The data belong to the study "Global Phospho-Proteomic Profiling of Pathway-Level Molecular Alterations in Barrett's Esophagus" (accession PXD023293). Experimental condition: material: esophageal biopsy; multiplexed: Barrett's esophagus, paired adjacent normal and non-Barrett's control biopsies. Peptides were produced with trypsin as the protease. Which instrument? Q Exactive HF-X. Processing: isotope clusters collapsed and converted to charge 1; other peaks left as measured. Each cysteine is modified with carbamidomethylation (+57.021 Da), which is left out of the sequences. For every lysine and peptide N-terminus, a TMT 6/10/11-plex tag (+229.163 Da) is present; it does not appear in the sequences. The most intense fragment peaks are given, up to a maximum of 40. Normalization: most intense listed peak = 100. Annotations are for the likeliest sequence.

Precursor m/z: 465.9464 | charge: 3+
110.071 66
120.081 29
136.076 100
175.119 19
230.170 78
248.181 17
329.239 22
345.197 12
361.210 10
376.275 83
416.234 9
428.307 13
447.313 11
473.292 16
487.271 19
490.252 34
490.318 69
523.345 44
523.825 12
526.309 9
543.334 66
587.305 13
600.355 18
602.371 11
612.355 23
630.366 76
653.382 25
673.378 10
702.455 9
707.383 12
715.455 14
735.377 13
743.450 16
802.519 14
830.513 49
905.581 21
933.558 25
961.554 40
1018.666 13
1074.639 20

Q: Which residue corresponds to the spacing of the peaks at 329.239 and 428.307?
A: It works out to 99.068, which fits valine (V) (residue mass 99.068).

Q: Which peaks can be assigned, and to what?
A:
y1: 376.275
y2: 490.318
y3: 653.382
b1: 329.239
b2: 428.307
b3: 543.334
b4: 630.366
b5: 743.450
y2-NH3: 473.292
b4-H2O: 612.355
a4: 602.371
a5: 715.455
immonium Y: 136.076
whole tag: 230.170

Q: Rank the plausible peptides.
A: VVDSLYNK, near certain

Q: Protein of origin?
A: 26S proteasome non-ATPase regulatory subunit 11 (PSMD11, O00231), residues 410 to 417.

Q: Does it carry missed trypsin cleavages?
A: None were missed.

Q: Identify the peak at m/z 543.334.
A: The ion at m/z 543.334 is b3, corresponding to the first 3 residues (VVD), charge 1+.

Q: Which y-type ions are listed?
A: y1, y2 and y3.